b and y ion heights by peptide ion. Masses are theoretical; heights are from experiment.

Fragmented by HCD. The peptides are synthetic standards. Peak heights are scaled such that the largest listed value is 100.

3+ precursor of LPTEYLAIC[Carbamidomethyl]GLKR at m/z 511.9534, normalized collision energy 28
175.119	9	y_1
211.144	19	b_2
312.192	5	b_3
317.179	10	y_5++
373.721	7	y_6++
409.239	3	y_7++
441.234	5	b_4
465.781	10	y_8++
473.319	13	y_4
547.313	28	y_9++
611.834	27	y_10++
633.350	35	y_5
662.358	80	y_11++
710.884	100	y_12++
717.382	5	b_6
746.434	11	y_6
788.419	11	b_7
817.471	16	y_7
930.555	4	y_8

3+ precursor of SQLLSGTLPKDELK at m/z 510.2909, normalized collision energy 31
147.113	17	y_1
216.098	100	b_2
260.197	25	y_2
329.182	16	b_3
365.211	11	y_6++
389.239	6	y_3
421.753	4	y_7++
442.266	1	b_4
472.277	7	y_8++
500.787	15	y_9++
504.266	5	y_4
544.303	62	y_10++
600.845	48	y_11++
632.361	5	y_5
657.387	32	y_12++
729.414	77	y_6
842.498	14	y_7
943.546	5	y_8
1000.567	16	y_9
1087.599	45	y_10
1200.683	2	y_11

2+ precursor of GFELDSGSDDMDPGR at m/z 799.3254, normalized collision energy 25
175.119	9	y_1
205.097	39	b_2
329.193	100	y_3
334.140	64	b_3
444.220	20	y_4
447.224	18	b_4
562.251	21	b_5
575.261	7	y_5
632.759	10	y_12++
690.288	8	y_6
697.280	10	y_13++
805.315	23	y_7
892.346	27	y_8
949.368	56	y_9
1036.400	93	y_10
1151.427	85	y_11
1264.511	39	y_12
1269.458	10	b_12

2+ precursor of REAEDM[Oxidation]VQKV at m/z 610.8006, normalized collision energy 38
118.086	1	y_1
246.181	33	y_2
286.151	4	b_2
301.132	4	b_5++
374.240	3	y_3
374.650	16	b_6++
424.184	1	b_7++
473.308	1	y_4
486.231	12	b_4
552.261	1	b_9++
601.258	100	b_5
620.344	1	y_5
748.293	66	b_6
847.361	25	b_7
975.420	21	b_8

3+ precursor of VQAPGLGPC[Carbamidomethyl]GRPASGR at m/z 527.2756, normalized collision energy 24
175.119	1	y_1
228.134	27	b_2
299.171	19	b_3
350.696	1	y_7++
396.224	1	b_4
479.238	2	y_9++
487.262	1	y_5
507.749	7	y_10++
564.291	1	y_11++
566.330	1	b_6
592.801	5	y_12++
595.809	1	b_12++
623.351	1	b_7
641.328	100	y_13++
676.846	77	y_14++
740.875	3	y_15++

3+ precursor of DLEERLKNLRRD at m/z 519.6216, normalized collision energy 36
134.045	80	y_1
229.118	100	b_2
290.146	27	y_2
337.191	16	y_5++
358.161	29	b_3
401.238	33	y_6++
457.780	63	y_7++